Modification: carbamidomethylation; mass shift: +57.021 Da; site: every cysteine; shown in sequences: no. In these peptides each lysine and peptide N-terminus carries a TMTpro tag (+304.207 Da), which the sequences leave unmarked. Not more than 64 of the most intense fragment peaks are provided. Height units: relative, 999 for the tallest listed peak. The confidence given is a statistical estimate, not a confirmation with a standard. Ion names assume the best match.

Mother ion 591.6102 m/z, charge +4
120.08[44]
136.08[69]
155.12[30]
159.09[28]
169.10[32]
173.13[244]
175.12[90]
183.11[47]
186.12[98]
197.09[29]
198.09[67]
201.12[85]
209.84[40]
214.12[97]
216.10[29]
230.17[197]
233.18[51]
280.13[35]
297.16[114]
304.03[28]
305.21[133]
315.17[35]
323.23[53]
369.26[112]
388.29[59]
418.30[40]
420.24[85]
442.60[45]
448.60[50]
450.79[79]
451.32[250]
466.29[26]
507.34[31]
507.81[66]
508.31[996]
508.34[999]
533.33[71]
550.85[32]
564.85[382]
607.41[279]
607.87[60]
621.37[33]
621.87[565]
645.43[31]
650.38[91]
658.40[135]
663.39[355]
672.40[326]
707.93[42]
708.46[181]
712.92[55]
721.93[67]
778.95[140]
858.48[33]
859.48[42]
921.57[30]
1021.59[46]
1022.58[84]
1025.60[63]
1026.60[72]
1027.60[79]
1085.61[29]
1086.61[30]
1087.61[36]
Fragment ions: 451.32 y(1) +K, 508.34 y(2) +G, 607.41 y(3) +V, 708.46 y(4) +T, 921.57 y(6) +NV, 369.26 b(1)^2 +K, 450.79 b(2)^2 +Y, 508.31 b(3)^2 +D, 564.85 b(4)^2 +I, 621.87 b(5)^2 +N, 672.40 b(6)^2 +T, 721.93 b(7)^2 +V, 778.95 b(8)^2 +N, 663.39 b(6)-H2O^2, 712.92 b(7)-H2O^2, 173.13 internal TV-CO, 183.11 internal TV-H2O, 186.12 internal VN-CO, 198.09 internal NT-H2O, 201.12 internal TV, 214.12 internal VN, 216.10 internal NT, 297.16 internal NTV-H2O, 315.17 internal NTV, 136.08 immonium Y, 305.21 whole tag
What it could be:
1) KYDINTVNVTVGK, probability 99%
Elemental formula: C88[13C]21H182N20[15N]6O30; Monoisotopic mass: 2362.4042 Da; Error: +3.2 ppm; Matched intensity: 74%; Order not fixed by the main ion series: none

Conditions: The sample comes from Rattus norvegicus. Conditions of this sample: strain: Wistar (RjHan:WI), male; material: liver; fraction: 1. Peptides were generated by digestion with trypsin. MS/MS on Q Exactive HF, fragmentation by HCD.